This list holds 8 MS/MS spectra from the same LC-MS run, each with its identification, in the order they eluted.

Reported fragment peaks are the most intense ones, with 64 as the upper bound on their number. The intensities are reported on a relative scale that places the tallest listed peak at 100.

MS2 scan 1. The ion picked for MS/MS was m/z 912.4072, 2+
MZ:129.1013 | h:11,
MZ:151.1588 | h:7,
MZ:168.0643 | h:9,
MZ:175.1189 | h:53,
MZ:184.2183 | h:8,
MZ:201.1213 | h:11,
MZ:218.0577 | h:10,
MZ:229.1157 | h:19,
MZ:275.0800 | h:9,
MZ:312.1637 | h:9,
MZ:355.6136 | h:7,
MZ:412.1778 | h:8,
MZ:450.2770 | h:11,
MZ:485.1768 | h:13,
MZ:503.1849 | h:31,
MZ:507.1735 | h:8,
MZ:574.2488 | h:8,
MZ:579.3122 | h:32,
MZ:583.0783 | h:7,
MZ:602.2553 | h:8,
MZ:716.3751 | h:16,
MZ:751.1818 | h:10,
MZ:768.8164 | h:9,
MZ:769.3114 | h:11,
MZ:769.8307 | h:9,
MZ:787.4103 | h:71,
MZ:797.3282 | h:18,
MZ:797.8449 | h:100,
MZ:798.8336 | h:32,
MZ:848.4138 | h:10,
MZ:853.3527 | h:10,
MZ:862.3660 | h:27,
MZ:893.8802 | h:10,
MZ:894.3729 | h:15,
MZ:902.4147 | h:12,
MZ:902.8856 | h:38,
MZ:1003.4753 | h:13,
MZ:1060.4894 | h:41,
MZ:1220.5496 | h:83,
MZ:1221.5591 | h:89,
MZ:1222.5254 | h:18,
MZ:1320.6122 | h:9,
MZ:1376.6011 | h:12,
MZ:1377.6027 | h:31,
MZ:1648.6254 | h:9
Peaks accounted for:
- y1, 175.1189
- y3, 450.2770
- y4, 579.3122
- y5, 716.3751
- y6, 787.4103
- y8, 1003.4753
- y10, 1220.5496
- y14++, 797.3282
- b2, 229.1157
- b5, 503.1849
- b6, 602.2553
- y15-NH3++, 853.3527
- b5-H2O, 485.1768
- a2, 201.1213
- precursor-NH3++, 902.8856
- int. GC(cam)G, 275.0800
- y10 isotope, 1221.5591
Potential peptides:
1. VEGC(cam)GVC(cam)GTDAHEFKR isolated at M+2 0.90
Bond coverage: 9 of 15
Measured neutral mass: 1822.800 Da (M+2 peak)

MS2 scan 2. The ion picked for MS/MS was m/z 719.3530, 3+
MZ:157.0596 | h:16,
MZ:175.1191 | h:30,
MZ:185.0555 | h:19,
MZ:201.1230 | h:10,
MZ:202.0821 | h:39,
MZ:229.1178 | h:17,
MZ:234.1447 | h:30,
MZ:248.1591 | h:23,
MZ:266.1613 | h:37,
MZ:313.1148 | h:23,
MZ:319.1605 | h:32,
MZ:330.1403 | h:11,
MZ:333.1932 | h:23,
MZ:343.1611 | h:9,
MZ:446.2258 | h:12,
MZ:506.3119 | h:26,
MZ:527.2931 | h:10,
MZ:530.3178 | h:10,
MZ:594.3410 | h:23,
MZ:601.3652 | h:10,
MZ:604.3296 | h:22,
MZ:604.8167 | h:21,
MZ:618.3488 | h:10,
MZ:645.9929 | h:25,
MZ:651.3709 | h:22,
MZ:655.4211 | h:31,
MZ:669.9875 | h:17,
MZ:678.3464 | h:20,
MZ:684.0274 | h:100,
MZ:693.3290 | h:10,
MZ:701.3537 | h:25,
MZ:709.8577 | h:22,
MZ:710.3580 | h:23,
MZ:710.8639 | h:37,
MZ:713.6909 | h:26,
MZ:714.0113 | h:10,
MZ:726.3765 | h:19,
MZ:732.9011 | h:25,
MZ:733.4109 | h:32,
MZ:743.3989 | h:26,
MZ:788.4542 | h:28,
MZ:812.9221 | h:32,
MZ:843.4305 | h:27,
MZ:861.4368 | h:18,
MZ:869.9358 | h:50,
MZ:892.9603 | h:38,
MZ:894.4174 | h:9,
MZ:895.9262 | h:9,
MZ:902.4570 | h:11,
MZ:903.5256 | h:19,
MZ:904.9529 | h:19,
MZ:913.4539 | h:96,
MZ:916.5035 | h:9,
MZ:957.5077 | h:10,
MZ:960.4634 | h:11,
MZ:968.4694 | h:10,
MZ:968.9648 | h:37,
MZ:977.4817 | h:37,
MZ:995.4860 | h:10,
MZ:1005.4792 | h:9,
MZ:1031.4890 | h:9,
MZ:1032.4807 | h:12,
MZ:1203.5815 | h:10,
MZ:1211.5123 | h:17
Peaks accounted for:
- y3, 319.1605
- y8, 903.5256
- y9++, 530.3178
- y11++, 651.3709
- y12++, 732.9011
- y13++, 812.9221
- y14++, 869.9358
- y15++, 913.4539
- y16++, 977.4817
- b2, 202.0821
- b3, 330.1403
- y16-H2O++, 968.4694
- y16-NH3++, 968.9648
- b2-NH3, 185.0555
- b3-NH3, 313.1148
- int. FKG, 333.1932
Potential peptides:
1. SNQSNC(cam)YNQRPIVFKGDK isolated at M+1 0.99
Bond coverage: 9 of 17
Measured neutral mass: 2155.037 Da (M+1 peak)

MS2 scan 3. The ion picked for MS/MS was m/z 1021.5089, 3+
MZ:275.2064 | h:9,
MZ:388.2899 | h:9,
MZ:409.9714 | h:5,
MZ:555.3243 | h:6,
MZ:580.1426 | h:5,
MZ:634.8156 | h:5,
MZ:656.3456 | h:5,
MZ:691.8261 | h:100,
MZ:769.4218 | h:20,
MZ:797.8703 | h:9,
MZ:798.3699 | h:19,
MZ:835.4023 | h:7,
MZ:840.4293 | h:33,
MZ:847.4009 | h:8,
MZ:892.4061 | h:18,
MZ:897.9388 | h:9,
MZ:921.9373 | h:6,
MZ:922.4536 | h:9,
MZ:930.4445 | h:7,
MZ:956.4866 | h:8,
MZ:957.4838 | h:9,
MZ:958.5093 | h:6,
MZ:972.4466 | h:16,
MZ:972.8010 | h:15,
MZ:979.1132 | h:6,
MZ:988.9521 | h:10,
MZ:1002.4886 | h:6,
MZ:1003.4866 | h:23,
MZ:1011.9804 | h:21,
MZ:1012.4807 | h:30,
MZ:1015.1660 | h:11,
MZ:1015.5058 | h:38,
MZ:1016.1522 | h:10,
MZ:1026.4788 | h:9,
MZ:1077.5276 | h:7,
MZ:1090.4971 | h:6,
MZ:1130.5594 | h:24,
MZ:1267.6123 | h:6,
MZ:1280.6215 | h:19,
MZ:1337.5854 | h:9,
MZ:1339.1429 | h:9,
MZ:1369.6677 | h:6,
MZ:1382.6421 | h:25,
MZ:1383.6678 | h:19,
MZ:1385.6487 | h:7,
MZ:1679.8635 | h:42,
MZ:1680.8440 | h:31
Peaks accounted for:
- y2, 275.2064
- y3, 388.2899
- y6, 769.4218
- y14, 1679.8635
- y14++, 840.4293
- y23++, 1339.1429
- b5, 555.3243
- b9, 1002.4886
- b10, 1130.5594
- b11, 1267.6123
- b12, 1382.6421
- b12++, 691.8261
- b14++, 797.8703
- b15++, 847.4009
- b16++, 897.9388
- b18++, 1026.4788
- b19++, 1090.4971
- b23++, 1337.5854
- y16-H2O++, 957.4838
- b24-NH3++, 1385.6487
- precursor-H2O+++, 1015.1660
- precursor-NH3+++, 1015.5058
- b14++ isotope, 798.3699
- b9 isotope, 1003.4866
Potential peptides:
1. RIDAVVC(cam)STQHDPDVTQEQIHEDIKK isolated at M+1 0.99
Bond coverage: 14 of 25
Measured neutral mass: 3061.505 Da (M+1 peak)

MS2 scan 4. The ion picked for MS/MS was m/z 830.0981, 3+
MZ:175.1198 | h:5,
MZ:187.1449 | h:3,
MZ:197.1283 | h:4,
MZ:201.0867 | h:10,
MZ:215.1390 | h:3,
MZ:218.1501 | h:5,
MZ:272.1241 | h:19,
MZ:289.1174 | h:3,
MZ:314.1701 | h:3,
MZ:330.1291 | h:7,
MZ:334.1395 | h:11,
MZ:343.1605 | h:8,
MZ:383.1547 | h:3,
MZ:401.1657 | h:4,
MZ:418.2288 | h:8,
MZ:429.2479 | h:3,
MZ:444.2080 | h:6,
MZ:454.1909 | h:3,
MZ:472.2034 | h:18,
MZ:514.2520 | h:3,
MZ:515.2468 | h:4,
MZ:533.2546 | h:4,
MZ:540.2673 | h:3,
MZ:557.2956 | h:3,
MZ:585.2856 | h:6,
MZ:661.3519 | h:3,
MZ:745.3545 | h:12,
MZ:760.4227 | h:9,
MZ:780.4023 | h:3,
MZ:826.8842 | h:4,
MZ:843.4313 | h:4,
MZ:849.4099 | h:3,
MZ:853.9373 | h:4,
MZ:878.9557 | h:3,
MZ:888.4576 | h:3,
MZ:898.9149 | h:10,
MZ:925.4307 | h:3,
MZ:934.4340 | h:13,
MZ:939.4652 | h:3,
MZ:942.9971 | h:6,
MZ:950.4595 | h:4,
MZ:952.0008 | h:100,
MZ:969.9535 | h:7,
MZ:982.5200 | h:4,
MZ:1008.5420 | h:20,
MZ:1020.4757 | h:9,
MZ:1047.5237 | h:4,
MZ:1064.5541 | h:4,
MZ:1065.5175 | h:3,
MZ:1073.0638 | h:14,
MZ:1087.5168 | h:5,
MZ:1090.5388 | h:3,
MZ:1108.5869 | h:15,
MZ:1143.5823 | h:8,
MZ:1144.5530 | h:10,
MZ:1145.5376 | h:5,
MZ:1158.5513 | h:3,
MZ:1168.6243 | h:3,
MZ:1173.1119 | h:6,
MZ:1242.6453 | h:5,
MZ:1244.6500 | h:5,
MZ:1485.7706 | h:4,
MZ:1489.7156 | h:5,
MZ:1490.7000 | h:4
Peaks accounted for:
- y2, 218.1501
- y4, 418.2288
- y5, 533.2546
- y6, 661.3519
- y7, 760.4227
- y11, 1244.6500
- y14++, 780.4023
- y15++, 853.9373
- y17++, 952.0008
- y18++, 1008.5420
- y19++, 1073.0638
- y20++, 1108.5869
- y21++, 1173.1119
- b3, 272.1241
- b4, 343.1605
- b5, 472.2034
- b6, 585.2856
- y5-H2O, 515.2468
- y17-H2O++, 942.9971
- y19-NH3++, 1064.5541
- b5-H2O, 454.1909
- a5, 444.2080
- a6, 557.2956
- int. PV, 197.1283
- int. AE, 201.0867
- int. AEI, 314.1701
- int. EAE, 330.1291
- int. AEAE, 401.1657
Potential peptides:
1. AAEAEIPVFTVDRNVDVKDAEAK isolated at M+1 0.99
Bond coverage: 13 of 22
Measured neutral mass: 2487.272 Da (M+1 peak)

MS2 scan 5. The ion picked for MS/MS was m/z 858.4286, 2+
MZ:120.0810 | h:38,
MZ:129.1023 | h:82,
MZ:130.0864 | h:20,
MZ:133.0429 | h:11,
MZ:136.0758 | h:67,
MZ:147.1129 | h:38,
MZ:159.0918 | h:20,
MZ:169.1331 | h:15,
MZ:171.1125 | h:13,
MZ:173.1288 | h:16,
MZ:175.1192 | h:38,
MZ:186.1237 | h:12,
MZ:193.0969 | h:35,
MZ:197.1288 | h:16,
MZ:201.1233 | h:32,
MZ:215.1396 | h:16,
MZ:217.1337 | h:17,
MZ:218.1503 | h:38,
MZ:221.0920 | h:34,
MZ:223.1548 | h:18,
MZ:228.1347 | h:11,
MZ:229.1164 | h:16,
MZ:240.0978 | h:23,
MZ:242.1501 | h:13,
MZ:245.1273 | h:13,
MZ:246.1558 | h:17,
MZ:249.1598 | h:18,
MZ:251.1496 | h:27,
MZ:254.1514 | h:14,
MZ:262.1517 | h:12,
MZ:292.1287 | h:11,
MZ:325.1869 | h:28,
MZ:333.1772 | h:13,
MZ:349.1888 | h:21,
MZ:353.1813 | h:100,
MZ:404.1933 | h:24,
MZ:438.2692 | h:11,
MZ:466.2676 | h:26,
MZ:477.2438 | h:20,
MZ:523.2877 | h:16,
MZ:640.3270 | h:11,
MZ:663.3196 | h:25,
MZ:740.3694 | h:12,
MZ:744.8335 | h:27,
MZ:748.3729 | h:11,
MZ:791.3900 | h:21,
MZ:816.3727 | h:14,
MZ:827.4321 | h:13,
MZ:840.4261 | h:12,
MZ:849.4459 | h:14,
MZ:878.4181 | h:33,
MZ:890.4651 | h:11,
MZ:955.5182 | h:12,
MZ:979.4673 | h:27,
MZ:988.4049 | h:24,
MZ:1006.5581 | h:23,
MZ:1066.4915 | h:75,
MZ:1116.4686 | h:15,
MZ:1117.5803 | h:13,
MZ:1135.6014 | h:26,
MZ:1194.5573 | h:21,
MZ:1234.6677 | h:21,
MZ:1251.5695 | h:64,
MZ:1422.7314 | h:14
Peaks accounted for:
- y1, 147.1129
- y2, 218.1503
- y3, 333.1772
- y9, 1006.5581
- y10, 1135.6014
- y11, 1234.6677
- y13, 1422.7314
- b2, 221.0920
- b3, 292.1287
- y1-H2O, 129.1023
- y1-NH3, 130.0864
- y2-NH3, 201.1233
- y8-H2O++, 466.2676
- y10-H2O, 1117.5803
- b12-NH3, 1251.5695
- a2, 193.0969
- immonium F, 120.0810
- immonium Y, 136.0758
Potential peptides:
1. GYAGMVEGDIFKLDAK isolated at M+2 0.99
Bond coverage: 8 of 15
Measured neutral mass: 1714.843 Da (M+2 peak)

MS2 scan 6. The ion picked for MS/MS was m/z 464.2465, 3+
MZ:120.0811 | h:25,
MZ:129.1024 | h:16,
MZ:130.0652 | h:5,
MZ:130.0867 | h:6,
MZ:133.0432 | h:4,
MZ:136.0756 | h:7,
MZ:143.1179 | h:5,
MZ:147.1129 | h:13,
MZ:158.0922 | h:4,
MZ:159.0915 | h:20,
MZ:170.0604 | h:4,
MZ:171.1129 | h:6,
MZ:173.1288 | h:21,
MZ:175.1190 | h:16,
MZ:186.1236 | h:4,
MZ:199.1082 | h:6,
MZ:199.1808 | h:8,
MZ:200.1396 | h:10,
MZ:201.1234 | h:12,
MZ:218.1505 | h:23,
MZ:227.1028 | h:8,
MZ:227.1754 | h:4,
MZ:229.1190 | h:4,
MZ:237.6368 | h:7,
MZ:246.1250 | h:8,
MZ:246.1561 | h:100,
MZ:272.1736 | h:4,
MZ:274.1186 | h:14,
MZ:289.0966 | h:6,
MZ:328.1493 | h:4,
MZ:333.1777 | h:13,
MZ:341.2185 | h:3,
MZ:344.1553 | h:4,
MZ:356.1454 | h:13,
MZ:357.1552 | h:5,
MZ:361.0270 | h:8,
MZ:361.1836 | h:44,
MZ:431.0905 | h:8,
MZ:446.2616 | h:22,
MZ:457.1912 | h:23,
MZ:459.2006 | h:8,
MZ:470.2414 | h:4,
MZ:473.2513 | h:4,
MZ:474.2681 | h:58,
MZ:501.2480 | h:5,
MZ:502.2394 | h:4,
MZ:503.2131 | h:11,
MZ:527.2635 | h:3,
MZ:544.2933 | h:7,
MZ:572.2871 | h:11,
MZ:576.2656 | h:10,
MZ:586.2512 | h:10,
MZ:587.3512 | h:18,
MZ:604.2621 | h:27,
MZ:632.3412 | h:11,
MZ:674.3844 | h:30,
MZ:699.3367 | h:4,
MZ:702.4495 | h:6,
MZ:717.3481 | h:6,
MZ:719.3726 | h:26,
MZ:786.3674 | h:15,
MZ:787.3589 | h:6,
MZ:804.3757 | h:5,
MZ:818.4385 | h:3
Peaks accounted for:
- y1, 147.1129
- y2, 218.1505
- y3, 333.1777
- y4, 446.2616
- y5, 632.3412
- y6, 719.3726
- y7, 818.4385
- b2, 171.1129
- b5, 501.2480
- b6, 572.2871
- y1-H2O, 129.1024
- y1-NH3, 130.0867
- y2-H2O, 200.1396
- y2-NH3, 201.1234
- a2, 143.1179
- a5, 473.2513
- a6, 544.2933
- int. C(cam)GA, 289.0966
- immonium C(cam), 133.0432
- immonium W, 159.0915
Potential peptides:
1. LGLC(cam)GAVSWLDAK isolated at M+1 0.99
Bond coverage: 9 of 12
Measured neutral mass: 1389.718 Da (M+1 peak)

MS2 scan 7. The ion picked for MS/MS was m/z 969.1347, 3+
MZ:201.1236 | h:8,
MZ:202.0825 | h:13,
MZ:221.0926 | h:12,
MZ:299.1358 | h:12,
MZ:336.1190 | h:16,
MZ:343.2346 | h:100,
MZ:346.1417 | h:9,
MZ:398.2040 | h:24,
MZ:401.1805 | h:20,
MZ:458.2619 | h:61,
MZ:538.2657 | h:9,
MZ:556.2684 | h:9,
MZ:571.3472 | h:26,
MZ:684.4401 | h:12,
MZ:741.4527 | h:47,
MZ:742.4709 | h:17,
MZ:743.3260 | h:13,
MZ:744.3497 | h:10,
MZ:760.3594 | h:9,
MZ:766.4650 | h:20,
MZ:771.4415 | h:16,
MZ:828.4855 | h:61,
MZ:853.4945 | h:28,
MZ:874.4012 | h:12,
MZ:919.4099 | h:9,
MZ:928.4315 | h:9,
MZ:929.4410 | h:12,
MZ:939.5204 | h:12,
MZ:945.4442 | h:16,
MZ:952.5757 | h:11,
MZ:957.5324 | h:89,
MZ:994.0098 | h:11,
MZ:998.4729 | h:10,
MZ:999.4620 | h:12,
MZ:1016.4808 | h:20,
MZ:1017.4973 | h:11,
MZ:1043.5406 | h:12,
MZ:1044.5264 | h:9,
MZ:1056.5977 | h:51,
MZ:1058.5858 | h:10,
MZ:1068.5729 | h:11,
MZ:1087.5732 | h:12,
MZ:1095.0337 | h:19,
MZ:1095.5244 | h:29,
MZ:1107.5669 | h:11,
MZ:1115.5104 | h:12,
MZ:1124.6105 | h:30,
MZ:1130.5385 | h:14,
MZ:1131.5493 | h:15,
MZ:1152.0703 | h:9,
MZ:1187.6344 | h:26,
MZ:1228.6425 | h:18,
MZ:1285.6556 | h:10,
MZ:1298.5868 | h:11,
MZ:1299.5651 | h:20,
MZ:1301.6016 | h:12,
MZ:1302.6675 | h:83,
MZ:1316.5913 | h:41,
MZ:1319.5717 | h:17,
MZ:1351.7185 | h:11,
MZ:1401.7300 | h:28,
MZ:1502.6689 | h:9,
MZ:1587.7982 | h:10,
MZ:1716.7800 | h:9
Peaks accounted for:
- y3, 343.2346
- y4, 458.2619
- y5, 571.3472
- y7, 741.4527
- y8, 828.4855
- y9, 957.5324
- y10, 1056.5977
- y11, 1187.6344
- y12, 1302.6675
- y13, 1401.7300
- y14, 1587.7982
- b2, 202.0825
- b3, 299.1358
- b4, 398.2040
- b6, 556.2684
- b8, 760.3594
- b9, 874.4012
- b10, 945.4442
- b11, 1016.4808
- b14, 1316.5913
- b15, 1502.6689
- b17, 1716.7800
- y9-H2O, 939.5204
- b6-H2O, 538.2657
- b11-H2O, 998.4729
- b11-NH3, 999.4620
- b14-H2O, 1298.5868
- b14-NH3, 1299.5651
- int. VDM, 346.1417
- int. WVD, 401.1805
Potential peptides:
1. NSPVGTGFNAANGEWVDMVESGIIDPVK isolated at M+2 0.98
Bond coverage: 19 of 27
Measured neutral mass: 2904.382 Da (M+2 peak)

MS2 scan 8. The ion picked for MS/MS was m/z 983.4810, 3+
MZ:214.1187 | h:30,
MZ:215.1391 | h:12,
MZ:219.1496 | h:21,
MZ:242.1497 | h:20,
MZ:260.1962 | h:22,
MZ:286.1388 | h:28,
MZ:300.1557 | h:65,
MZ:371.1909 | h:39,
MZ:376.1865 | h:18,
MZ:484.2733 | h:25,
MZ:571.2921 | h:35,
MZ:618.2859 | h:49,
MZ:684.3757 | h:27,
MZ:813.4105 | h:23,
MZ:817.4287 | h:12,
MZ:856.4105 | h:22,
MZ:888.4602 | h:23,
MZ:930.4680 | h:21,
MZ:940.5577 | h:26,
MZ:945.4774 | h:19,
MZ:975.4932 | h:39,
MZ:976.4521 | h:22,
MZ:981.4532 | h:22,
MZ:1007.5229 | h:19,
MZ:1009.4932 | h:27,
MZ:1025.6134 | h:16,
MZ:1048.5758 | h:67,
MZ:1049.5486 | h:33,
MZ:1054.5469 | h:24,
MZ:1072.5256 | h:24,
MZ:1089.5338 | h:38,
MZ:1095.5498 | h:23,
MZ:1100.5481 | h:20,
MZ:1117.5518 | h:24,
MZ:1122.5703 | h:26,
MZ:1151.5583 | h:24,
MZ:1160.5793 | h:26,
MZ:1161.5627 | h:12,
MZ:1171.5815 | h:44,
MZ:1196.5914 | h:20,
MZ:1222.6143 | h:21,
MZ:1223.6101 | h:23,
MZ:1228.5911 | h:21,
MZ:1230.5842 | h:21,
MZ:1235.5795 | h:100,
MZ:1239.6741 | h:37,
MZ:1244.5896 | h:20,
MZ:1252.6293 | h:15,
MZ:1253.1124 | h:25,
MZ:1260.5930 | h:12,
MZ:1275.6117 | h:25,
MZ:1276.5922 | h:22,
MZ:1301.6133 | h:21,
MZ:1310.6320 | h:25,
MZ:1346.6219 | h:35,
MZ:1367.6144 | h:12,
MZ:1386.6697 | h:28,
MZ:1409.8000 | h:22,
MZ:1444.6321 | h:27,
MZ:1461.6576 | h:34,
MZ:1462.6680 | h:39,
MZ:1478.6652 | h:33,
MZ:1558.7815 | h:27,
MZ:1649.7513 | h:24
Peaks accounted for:
- y7, 817.4287
- y8, 888.4602
- y9, 975.4932
- y10, 1089.5338
- y11, 1160.5793
- y12, 1275.6117
- y13, 1346.6219
- y14, 1461.6576
- y22++, 1161.5627
- b3, 376.1865
- b8, 981.4532
- b10, 1151.5583
- y10-NH3, 1072.5256
- y14-NH3, 1444.6321
- y24-H2O++, 1276.5922
- a2, 219.1496
- precursor-H2O+++, 976.4521
- int. AVD, 286.1388
- y14 isotope, 1462.6680
Potential peptides:
1. FVEFTEEVLGYAVDADANSADELLEAK isolated at M+3 0.90
Bond coverage: 12 of 26
Measured neutral mass: 2947.421 Da (M+3 peak)

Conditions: Digestion enzyme: trypsin.